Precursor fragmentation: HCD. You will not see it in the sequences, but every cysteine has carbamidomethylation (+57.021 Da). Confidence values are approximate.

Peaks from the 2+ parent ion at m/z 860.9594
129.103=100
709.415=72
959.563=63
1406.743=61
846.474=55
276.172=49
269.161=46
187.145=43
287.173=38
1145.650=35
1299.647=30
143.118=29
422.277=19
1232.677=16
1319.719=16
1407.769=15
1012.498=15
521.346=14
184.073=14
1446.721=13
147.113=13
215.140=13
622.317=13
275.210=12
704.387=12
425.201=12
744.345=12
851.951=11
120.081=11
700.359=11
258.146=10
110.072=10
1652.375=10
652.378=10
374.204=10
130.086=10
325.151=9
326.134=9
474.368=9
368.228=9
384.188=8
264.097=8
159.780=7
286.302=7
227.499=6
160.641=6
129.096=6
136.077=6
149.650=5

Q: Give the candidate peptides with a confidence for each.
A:
- GSGISSSSVLHGMVFKK: confident, 99%

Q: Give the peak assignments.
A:
immonium H	110.072
immonium F	120.081
y1-H2O	129.103
y1-NH3	130.086
y1	147.113
b3-H2O	184.073
internal SGI	258.146
y2	275.210
internal FK	276.172
b5-H2O	384.188
y3	422.277
internal HGMV	425.201
y4	521.346
y5	652.378
y6	709.415
b9-H2O	744.345
y7	846.474
precursor-H2O 2+	851.951
y8	959.563
b11	1012.498
y10	1145.650
y11	1232.677
b14	1299.647
y12	1319.719
y13	1406.743
b15	1446.721

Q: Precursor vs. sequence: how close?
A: The calculated value is m/z 860.9562, and the resulting error is +3.7 ppm.

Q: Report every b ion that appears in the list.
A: b11, b14 and b15.

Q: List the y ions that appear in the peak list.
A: y1, y2, y3, y4, y5, y6, y7, y8, y10, y11, y12 and y13.

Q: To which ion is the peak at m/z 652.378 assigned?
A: m/z 652.378 is y5: the last 5 residues (MVFKK), charge 1+.